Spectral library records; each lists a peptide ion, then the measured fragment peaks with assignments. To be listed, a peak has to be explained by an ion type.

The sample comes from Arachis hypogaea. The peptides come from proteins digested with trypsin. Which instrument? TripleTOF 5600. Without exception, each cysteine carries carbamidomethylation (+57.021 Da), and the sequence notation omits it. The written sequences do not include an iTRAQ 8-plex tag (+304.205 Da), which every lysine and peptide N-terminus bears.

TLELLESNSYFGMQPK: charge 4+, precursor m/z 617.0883
136.07	64 [imm Y]
274.69	13 [y2²⁺]
305.21	14 [intact tag]
406.25	20 [b1]
451.31	48 [y1]
491.36	12 [a2]
519.34	43 [b2]
548.36	73 [y2]
620.40	13 [a3]
648.38	100 [b3]
733.47	12 [a4]
761.48	34 [b4]
874.54	20 [b5]
1273.69	15 [b9-H2O]
ID confidence: high